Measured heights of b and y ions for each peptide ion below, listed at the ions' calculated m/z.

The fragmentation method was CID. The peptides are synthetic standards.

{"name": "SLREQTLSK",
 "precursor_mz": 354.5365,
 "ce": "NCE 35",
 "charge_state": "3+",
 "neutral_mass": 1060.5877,
 "m_z": [431.243, 448.277, 201.123, 347.229, 487.785, 307.666, 234.145, 174.118, 414.732, 179.116, 243.637, 486.267, 614.326, 458.248, 224.642, 147.113, 715.373, 288.671, 576.335, 705.378, 357.224, 358.190, 353.193, 828.457],
 "abundance": [100.00, 23.94, 19.96, 19.67, 11.94, 10.72, 9.62, 6.88, 5.54, 3.57, 3.36, 3.00, 2.72, 2.71, 2.52, 2.47, 1.39, 0.91, 0.73, 0.71, 0.68, 0.44, 0.05, 0.04],
 "annotation": ["y7++", "y4", "b2", "y3", "y8++", "b5++", "y2", "y3++", "b7++", "b3++", "b4++", "b4", "b5", "b8++", "y4++", "y1", "b6", "y5++", "y5", "y6", "b3", "b6++", "y6++", "b7"]}

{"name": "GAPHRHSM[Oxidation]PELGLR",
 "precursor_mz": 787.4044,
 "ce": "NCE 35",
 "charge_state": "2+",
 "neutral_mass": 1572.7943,
 "m_z": [458.309, 723.375, 1116.500, 1055.530, 684.404, 519.279, 743.370, 1399.690, 890.405, 700.349, 918.471, 656.338, 615.296, 643.807, 587.351, 363.178, 1229.584, 558.754, 445.706, 606.319, 528.269, 831.439, 345.224, 226.119, 494.233, 1348.690],
 "abundance": [100.00, 63.48, 54.20, 35.72, 32.18, 30.83, 24.13, 24.13, 15.62, 11.19, 10.02, 8.44, 7.65, 6.40, 5.71, 5.36, 4.98, 4.84, 4.11, 3.49, 3.13, 3.03, 2.43, 1.70, 1.19, 0.43],
 "annotation": ["y4", "y12++", "b10", "y9", "y6", "b5", "b7", "b13", "b8", "b13++", "y8", "b6", "b11++", "b12++", "y5", "b4", "b11", "b10++", "b8++", "y10++", "y9++", "y7", "y3", "b3", "b9++", "y11"]}

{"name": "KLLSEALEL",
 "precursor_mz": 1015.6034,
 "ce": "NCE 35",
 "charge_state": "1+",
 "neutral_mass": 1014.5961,
 "m_z": [884.509, 755.466, 642.382, 571.345, 355.270, 442.302, 887.508, 774.424, 661.340, 445.266, 374.229, 574.308],
 "abundance": [100.00, 60.55, 19.46, 10.56, 3.09, 2.84, 1.71, 1.46, 1.09, 0.45, 0.25, 0.19],
 "annotation": ["b8", "b7", "b6", "b5", "b3", "b4", "y8", "y7", "y6", "y4", "y3", "y5"]}

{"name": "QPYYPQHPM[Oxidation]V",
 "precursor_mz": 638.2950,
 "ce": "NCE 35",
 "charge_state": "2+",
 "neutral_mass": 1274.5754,
 "m_z": [724.345, 362.174, 525.739, 887.408, 444.208, 499.233, 1050.471, 552.245, 574.266, 579.755, 627.292, 389.182, 914.416, 226.119, 506.238, 265.122, 649.298, 314.150, 777.357, 1147.524, 1011.468, 1158.504],
 "abundance": [100.00, 9.22, 8.91, 7.53, 6.34, 5.84, 3.27, 2.47, 1.08, 1.04, 1.00, 0.82, 0.75, 0.64, 0.61, 0.39, 0.27, 0.11, 0.10, 0.06, 0.01, 0.01],
 "annotation": ["y6", "y3", "y8++", "y7", "y7++", "y4", "y8", "b4", "y9++", "b9++", "y5", "b3", "b7", "b2", "b8++", "y2", "b5", "y5++", "b6", "y9", "b8", "b9"]}

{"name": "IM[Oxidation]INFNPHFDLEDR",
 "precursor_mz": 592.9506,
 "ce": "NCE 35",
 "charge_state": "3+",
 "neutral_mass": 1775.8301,
 "m_z": [758.863, 571.765, 702.321, 832.380, 261.127, 514.743, 645.299, 565.776, 1028.480, 794.368, 290.146, 374.211, 492.242, 749.365, 466.217, 647.299, 532.273, 744.353, 801.867, 488.254, 635.322, 175.119, 623.290, 419.188, 1142.522, 679.832, 846.418, 931.427, 1289.591, 983.477, 324.153, 210.098, 1245.572, 266.640, 1403.634],
 "abundance": [100.00, 26.22, 22.60, 12.89, 8.91, 8.81, 7.78, 4.24, 3.82, 3.50, 2.96, 2.73, 2.50, 2.45, 2.10, 1.98, 1.96, 1.63, 1.05, 0.99, 0.98, 0.80, 0.64, 0.59, 0.49, 0.44, 0.36, 0.35, 0.29, 0.12, 0.09, 0.07, 0.03, 0.03, 0.02],
 "annotation": ["y12++", "y9++", "y11++", "y13++", "b2", "y8++", "y10++", "b9++", "y8", "y6", "y2", "b3", "b8++", "b6", "y7++", "y5", "y4", "b12++", "b13++", "b4", "b5", "y1", "b10++", "y3", "y9", "b11++", "b7", "y7", "y10", "b8", "y5++", "y3++", "b10", "y4++", "y11"]}

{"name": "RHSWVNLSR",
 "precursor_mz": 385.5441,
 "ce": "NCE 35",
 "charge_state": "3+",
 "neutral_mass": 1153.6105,
 "m_z": [489.278, 284.143, 567.279, 333.677, 588.346, 375.235, 294.167, 294.677, 262.151, 390.699, 666.347, 245.143, 447.241, 431.233, 175.119, 774.426, 191.103, 147.587, 780.390, 387.716, 188.121, 131.579, 499.762, 861.458, 381.199, 893.474],
 "abundance": [100.00, 64.99, 34.25, 32.86, 32.03, 24.05, 22.50, 22.50, 18.16, 13.20, 9.11, 6.96, 5.88, 5.45, 4.35, 3.03, 2.64, 2.42, 1.49, 1.08, 0.86, 0.80, 0.71, 0.58, 0.24, 0.01],
 "annotation": ["y4", "b4++", "b4", "b5++", "y5", "y3", "b2", "y5++", "y2", "b6++", "b5", "y4++", "b7++", "y7++", "y1", "y6", "b3++", "b2++", "b6", "y6++", "y3++", "y2++", "y8++", "y7", "b3", "b7"]}

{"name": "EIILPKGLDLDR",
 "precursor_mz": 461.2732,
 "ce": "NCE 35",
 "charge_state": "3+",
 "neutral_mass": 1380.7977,
 "m_z": [688.362, 513.801, 570.343, 408.732, 403.230, 518.257, 175.119, 626.885, 243.134, 631.341, 290.146, 816.457, 259.632, 376.239, 356.218, 202.119, 316.174, 546.837, 469.302, 432.781, 490.295, 566.355, 604.350, 694.450, 864.555, 913.510, 751.471, 457.259, 1092.666, 145.577],
 "abundance": [100.00, 89.55, 43.80, 39.14, 29.98, 23.52, 14.45, 7.55, 6.50, 5.42, 5.24, 5.10, 4.84, 1.87, 1.86, 1.01, 0.92, 0.65, 0.62, 0.56, 0.44, 0.35, 0.19, 0.17, 0.11, 0.09, 0.08, 0.07, 0.02, 0.02],
 "annotation": ["y6", "y9++", "y10++", "y7++", "y3", "y4", "y1", "y11++", "b2", "y5", "y2", "y7", "y4++", "b7++", "b3", "y3++", "y5++", "b10++", "b4", "b8++", "b9++", "b5", "b11++", "b6", "b8", "y8", "b7", "y8++", "b10", "y2++"]}

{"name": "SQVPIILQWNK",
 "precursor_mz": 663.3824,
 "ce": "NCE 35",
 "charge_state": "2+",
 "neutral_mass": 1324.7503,
 "m_z": [1011.599, 315.166, 216.098, 638.387, 506.303, 575.294, 1110.667, 688.378, 555.837, 1179.652, 801.462, 1065.609, 751.471, 879.530, 525.303, 447.235, 261.156, 457.777, 914.546, 412.219, 401.235],
 "abundance": [100.00, 22.19, 19.09, 16.39, 12.07, 11.54, 11.40, 10.45, 9.88, 9.36, 8.07, 7.53, 7.35, 6.38, 4.99, 4.72, 2.56, 2.49, 2.40, 2.01, 1.07],
 "annotation": ["y8", "b3", "b2", "b6", "y8++", "y4", "y9", "y5", "y9++", "b10", "y6", "b9", "b7", "b8", "b5", "y3", "y2", "y7++", "y7", "b4", "y6++"]}

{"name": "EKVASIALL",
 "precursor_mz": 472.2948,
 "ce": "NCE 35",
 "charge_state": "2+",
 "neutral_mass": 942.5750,
 "m_z": [406.747, 812.488, 429.307, 316.223, 428.250, 245.186, 699.404, 516.339, 628.366, 350.205, 686.445, 407.773, 587.376, 515.282, 357.213, 814.540, 258.145],
 "abundance": [100.00, 49.63, 40.87, 28.03, 27.91, 27.25, 25.32, 19.51, 15.47, 12.83, 10.74, 7.15, 6.60, 5.86, 5.32, 2.38, 2.38],
 "annotation": ["b8++", "b8", "y4", "y3", "b4", "y2", "b7", "y5", "b6", "b7++", "y7", "y8++", "y6", "b5", "b3", "y8", "b2"]}

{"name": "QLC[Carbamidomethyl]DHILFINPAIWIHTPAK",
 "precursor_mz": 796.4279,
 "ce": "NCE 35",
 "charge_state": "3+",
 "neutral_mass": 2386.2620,
 "m_z": [768.406, 852.473, 993.552, 1133.647, 965.557, 666.393, 1073.567, 553.309, 567.327, 624.348, 754.425, 936.038, 1036.594, 627.819, 1027.503, 416.250, 1140.587, 1247.690, 810.967, 483.282, 402.181, 654.266, 986.517, 861.445, 517.208, 277.158, 426.740, 514.255, 880.435, 1254.630, 711.864, 1422.720, 315.203, 1085.567, 1507.842, 327.637, 1360.774, 1351.683, 1130.109, 867.509, 1535.804],
 "abundance": [100.00, 68.02, 48.83, 41.41, 40.67, 39.77, 32.67, 31.49, 31.42, 27.22, 25.85, 22.97, 22.00, 20.43, 20.37, 17.92, 13.10, 12.88, 12.49, 11.74, 11.22, 9.63, 9.36, 8.89, 8.87, 8.66, 8.34, 8.26, 7.95, 6.64, 5.86, 5.83, 5.73, 5.59, 5.39, 4.00, 3.94, 3.42, 2.28, 1.76, 1.53],
 "annotation": ["b13++", "y7", "y17++", "y10", "y8", "y6", "y18++", "y5", "y10++", "y11++", "y13++", "y16++", "y9", "b10++", "b8", "y4", "b9", "y11", "y14++", "y8++", "b3", "b5", "b16++", "b14++", "b4", "y5++", "y7++", "b8++", "b7", "b10", "b12++", "b12", "y3", "b18++", "y13", "b5++", "y12", "b11", "y19++", "y15++", "b13"]}

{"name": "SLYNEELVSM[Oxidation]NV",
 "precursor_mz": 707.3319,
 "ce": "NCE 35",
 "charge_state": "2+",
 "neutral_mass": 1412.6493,
 "m_z": [466.197, 948.467, 678.349, 565.265, 849.399, 736.315, 807.392, 607.272, 1050.477, 232.129, 1182.535, 1035.499, 379.165, 936.434, 364.187, 478.230, 1296.578, 201.123, 1213.541],
 "abundance": [100.00, 99.90, 25.73, 24.98, 18.48, 18.13, 12.38, 10.80, 5.58, 3.83, 3.67, 3.59, 3.43, 3.09, 2.99, 1.49, 1.28, 0.26, 0.19],
 "annotation": ["y4", "b8", "y6", "y5", "b7", "b6", "y7", "b5", "y9", "y2", "b10", "b9", "y3", "y8", "b3", "b4", "b11", "b2", "y10"]}

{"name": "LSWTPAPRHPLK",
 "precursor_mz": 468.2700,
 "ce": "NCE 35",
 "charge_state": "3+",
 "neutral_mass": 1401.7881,
 "m_z": [645.359, 650.410, 201.123, 628.849, 488.250, 523.780, 357.250, 387.203, 915.552, 572.307, 747.462, 260.197, 585.303, 147.113, 409.753, 374.235, 458.280, 656.340, 494.309, 818.500, 247.658, 909.494, 179.128, 325.708, 1046.553, 753.393, 1143.606],
 "abundance": [100.00, 91.16, 53.32, 47.39, 5.91, 3.79, 3.67, 2.60, 2.24, 1.98, 1.53, 1.20, 1.19, 1.17, 1.16, 1.10, 0.95, 0.41, 0.34, 0.15, 0.12, 0.11, 0.10, 0.09, 0.04, 0.03, 0.03],
 "annotation": ["y11++", "y5", "b2", "b11++", "b4", "b9++", "y3", "b3", "y8", "b10++", "y6", "y2", "b5", "y1", "y7++", "y6++", "y8++", "b6", "y4", "y7", "y4++", "b8", "y3++", "y5++", "b9", "b7", "b10"]}

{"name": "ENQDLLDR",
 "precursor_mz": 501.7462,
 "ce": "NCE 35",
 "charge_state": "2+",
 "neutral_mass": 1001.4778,
 "m_z": [403.230, 290.146, 631.341, 516.314, 759.400, 380.203, 175.119, 487.178, 600.262, 244.093, 713.346, 828.373, 437.225],
 "abundance": [100.00, 83.35, 32.79, 26.98, 11.10, 10.63, 9.22, 5.13, 4.16, 3.29, 2.43, 1.60, 0.87],
 "annotation": ["y3", "y2", "y5", "y4", "y6", "y6++", "y1", "b4", "b5", "b2", "b6", "b7", "y7++"]}

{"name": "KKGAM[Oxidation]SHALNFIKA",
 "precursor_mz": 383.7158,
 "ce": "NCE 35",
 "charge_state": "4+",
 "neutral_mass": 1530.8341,
 "m_z": [592.345, 414.213, 305.180, 331.234, 527.777, 478.302, 129.090, 129.102, 218.150, 470.755, 601.311, 239.655, 468.587, 657.853, 353.218, 481.603, 500.782, 388.737, 157.613, 257.197, 438.904, 457.266, 705.429, 574.300, 310.165, 425.889, 166.121, 334.191, 609.819, 276.478, 638.329, 207.113, 776.466, 193.132, 385.256, 619.323, 378.695, 756.382, 702.377, 827.419, 178.102, 1054.546],
 "abundance": [100.00, 74.12, 67.33, 65.14, 63.38, 53.32, 29.81, 29.81, 21.84, 21.26, 20.36, 16.19, 13.62, 12.02, 8.77, 6.88, 6.66, 4.61, 3.89, 3.81, 3.52, 3.19, 3.05, 1.99, 1.50, 1.39, 1.15, 0.87, 0.77, 0.60, 0.60, 0.53, 0.43, 0.25, 0.24, 0.16, 0.10, 0.09, 0.09, 0.04, 0.02, 0.01],
 "annotation": ["y5", "b8++", "y8+++", "y3", "b10++", "y4", "b4+++", "b2++", "y2", "b9++", "b11++", "y4++", "y13+++", "b12++", "y6++", "b13+++", "y9++", "y7++", "b3++", "b2", "b12+++", "y8++", "y6", "y10++", "b6++", "y12+++", "y3++", "y9+++", "y11++", "b8+++", "y12++", "b6+++", "y7", "b4++", "b4", "b6", "b7++", "b7", "y13++", "b8", "b5+++", "b10"]}